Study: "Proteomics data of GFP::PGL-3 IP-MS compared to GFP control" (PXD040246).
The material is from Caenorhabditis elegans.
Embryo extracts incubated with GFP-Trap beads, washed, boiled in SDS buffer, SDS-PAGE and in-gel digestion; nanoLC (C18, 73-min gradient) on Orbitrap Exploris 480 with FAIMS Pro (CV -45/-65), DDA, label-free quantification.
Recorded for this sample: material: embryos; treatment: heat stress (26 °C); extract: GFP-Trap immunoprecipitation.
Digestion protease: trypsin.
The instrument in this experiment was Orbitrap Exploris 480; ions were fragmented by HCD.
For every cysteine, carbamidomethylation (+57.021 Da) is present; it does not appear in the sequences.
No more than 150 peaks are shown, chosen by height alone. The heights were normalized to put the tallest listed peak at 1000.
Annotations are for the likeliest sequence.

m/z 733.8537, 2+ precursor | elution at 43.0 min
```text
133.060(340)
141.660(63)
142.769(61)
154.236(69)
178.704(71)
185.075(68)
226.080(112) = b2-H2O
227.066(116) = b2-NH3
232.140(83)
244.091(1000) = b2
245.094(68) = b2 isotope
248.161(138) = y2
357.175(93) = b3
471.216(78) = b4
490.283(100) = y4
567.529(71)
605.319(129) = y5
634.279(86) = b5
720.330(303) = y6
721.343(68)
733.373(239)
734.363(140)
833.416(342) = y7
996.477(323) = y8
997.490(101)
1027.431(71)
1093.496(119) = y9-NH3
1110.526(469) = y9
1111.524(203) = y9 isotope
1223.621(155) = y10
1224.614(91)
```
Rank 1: DQLNYIDDLETK (firm, 99%)
Modified residues: none; Formula: C63H99N15O25; Mass error: -0.5 ppm; Explained intensity: 71%; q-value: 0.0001; From protein: Spindle-defective protein 5 (spd-5, P91349); Protein positions: 287-298; Protein's organism: Caenorhabditis elegans; Order not shown by the fragments: D1-Q2, L9-E10, T11-K12